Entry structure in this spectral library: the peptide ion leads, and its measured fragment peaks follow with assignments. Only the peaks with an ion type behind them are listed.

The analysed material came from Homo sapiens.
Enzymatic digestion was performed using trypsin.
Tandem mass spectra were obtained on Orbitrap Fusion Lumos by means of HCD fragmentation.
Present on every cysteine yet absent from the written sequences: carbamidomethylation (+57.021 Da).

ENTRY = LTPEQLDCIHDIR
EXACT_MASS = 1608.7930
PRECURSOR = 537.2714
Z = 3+
| peak_mz | relative abundance | Ion |
| :--- | :--- | :--- |
| 175.118 | 107 | y1 |
| 187.144 | 308 | a2 |
| 197.128 | 139 | b2-H2O |
| 215.139 | 216 | b2 |
| 288.203 | 443 | y2 |
| 355.161 | 107 | int(PEQ) |
| 465.894 | 999 | y11 3+ |
| 540.289 | 200 | y4 |
| 576.778 | 218 | y9-NH3 2+ |
| 585.290 | 240 | y9 2+ |
| 649.813 | 143 | y10 2+ |
| 698.338 | 577 | y11 2+ |
| 928.433 | 184 | y7 |
| 1041.516 | 132 | y8 |
| 1169.574 | 123 | y9 |
$$$$
Match probability: 0.99

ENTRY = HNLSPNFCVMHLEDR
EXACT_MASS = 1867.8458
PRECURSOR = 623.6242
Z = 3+
| peak_mz | relative abundance | Ion |
| :--- | :--- | :--- |
| 110.071 | 999 | Imm-H |
| 120.081 | 450 | Imm-F |
| 133.043 | 225 | Imm-C(cam) |
| 175.119 | 323 | y1 |
| 232.111 | 239 | int(CV-CO) |
| 252.109 | 619 | b2 |
| 260.106 | 654 | int(CV) |
| 290.146 | 278 | y2 |
| 335.169 | 251 | y5 2+ |
| 452.226 | 341 | b4 |
| 532.273 | 425 | y4 |
| 663.321 | 461 | b6 |
| 669.331 | 715 | y5 |
| 709.321 | 779 | y11 2+ |
| 752.837 | 347 | y12 2+ |
| 800.372 | 780 | y6 |
| 810.385 | 301 | b7 |
| 899.440 | 440 | y7 |
| 1059.472 | 394 | y8 |
$$$$
Match probability: 0.99

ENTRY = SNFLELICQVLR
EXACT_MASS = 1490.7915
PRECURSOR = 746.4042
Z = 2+
| peak_mz | relative abundance | Ion |
| :--- | :--- | :--- |
| 120.080 | 362 | Imm-F |
| 175.118 | 120 | y1 |
| 202.082 | 600 | b2 |
| 233.164 | 87 | int(FL-CO) |
| 243.133 | 83 | int(LE) |
| 261.159 | 61 | int(FL) |
| 288.202 | 90 | y2 |
| 349.150 | 445 | b3 |
| 387.271 | 79 | y3 |
| 445.206 | 56 | b4-NH3 |
| 462.233 | 76 | b4 |
| 515.329 | 137 | y4 |
| 573.266 | 83 | b5-H2O |
| 574.251 | 60 | b5-NH3 |
| 591.276 | 92 | b5 |
| 675.359 | 568 | y5 |
| 687.335 | 62 | b6-NH3 |
| 704.360 | 69 | b6 |
| 788.443 | 579 | y6 |
| 817.445 | 53 | b7 |
| 901.527 | 600 | y7 |
| 1012.557 | 65 | y8-H2O |
| 1030.570 | 999 | y8 |
| 1143.654 | 492 | y9 |
| 1290.721 | 116 | y10 |
$$$$
Match probability: 0.99

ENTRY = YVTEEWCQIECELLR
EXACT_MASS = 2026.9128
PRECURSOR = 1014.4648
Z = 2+
| peak_mz | relative abundance | Ion |
| :--- | :--- | :--- |
| 136.076 | 211 | Imm-Y |
| 159.092 | 108 | Imm-W |
| 175.119 | 169 | y1 |
| 201.124 | 69 | int(VT) |
| 231.098 | 169 | int(TE) |
| 235.144 | 457 | a2 |
| 263.139 | 191 | b2 |
| 288.203 | 99 | y2 |
| 346.177 | 71 | b3-H2O |
| 360.141 | 247 | int(TEE) |
| 364.187 | 148 | b3 |
| 401.287 | 85 | y3 |
| 475.220 | 86 | b4-H2O |
| 493.232 | 49 | b4 |
| 530.330 | 107 | y4 |
| 594.279 | 58 | a5 |
| 604.262 | 96 | b5-H2O |
| 622.271 | 122 | b5 |
| 690.362 | 305 | y5 |
| 819.405 | 566 | y6 |
| 874.397 | 50 | y13-H2O 2+ |
| 932.489 | 365 | y7 |
| 1060.548 | 403 | y8 |
| 1203.552 | 81 | y9-NH3 |
| 1220.579 | 948 | y9 |
| 1406.659 | 999 | y10 |
| 1517.691 | 52 | y11-H2O |
| 1535.700 | 363 | y11 |
| 1664.747 | 178 | y12 |
| 1765.793 | 291 | y13 |
$$$$
Match probability: 0.99